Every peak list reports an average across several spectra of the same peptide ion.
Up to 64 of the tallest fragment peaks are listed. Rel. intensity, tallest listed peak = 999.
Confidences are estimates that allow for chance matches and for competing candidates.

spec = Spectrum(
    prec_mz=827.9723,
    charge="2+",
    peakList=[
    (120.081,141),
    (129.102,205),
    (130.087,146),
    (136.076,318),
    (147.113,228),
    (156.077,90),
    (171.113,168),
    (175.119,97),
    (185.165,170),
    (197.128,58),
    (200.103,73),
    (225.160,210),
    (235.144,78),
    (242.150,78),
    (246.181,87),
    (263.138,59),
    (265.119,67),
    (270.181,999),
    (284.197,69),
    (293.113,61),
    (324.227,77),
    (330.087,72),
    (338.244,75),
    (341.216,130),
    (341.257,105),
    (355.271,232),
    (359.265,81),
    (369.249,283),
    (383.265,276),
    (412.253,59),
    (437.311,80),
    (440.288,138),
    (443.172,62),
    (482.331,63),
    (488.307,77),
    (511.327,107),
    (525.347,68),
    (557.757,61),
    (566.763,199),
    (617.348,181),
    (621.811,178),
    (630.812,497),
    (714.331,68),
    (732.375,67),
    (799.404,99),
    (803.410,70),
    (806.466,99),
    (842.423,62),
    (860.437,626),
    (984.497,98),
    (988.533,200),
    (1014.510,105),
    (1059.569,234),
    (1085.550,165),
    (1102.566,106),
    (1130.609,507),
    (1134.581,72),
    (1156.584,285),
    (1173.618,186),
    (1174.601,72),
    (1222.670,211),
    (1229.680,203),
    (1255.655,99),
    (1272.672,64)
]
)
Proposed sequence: IGVLVAAK(carb)GADEELVK, probability 0.99
Formula: C73H127N19O24
Backbone bonds with an ion: 13 of 15
Source protein: Elongation factor Ts (tsf, P0A6P1)
Protein positions: 152-167
Organism: Escherichia coli
Residues the ladder does not order: I1-G2, A7-K8
Peak assignments: [(129.102, "y1-18"), (130.087, "y1-17"), (147.113, "y1"), (171.113, "b2"), (242.150, "internal VAA"), (246.181, "y2"), (270.181, "b3"), (284.197, "internal LVA"), (341.257, "y3-18"), (355.271, "a4"), (359.265, "y3"), (369.249, "internal GVLV"), (383.265, "b4"), (482.331, "b5"), (488.307, "y4"), (617.348, "y5"), (732.375, "y6"), (803.410, "y7"), (842.423, "y8-18"), (860.437, "y8"), (1014.510, "y9-17"), (1085.550, "y10-17"), (1102.566, "y10"), (1156.584, "y11-17"), (1173.618, "y11"), (1255.655, "y12-17"), (1272.672, "y12")]

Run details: Taxon: Escherichia coli. MS/MS fragmentation: HCD.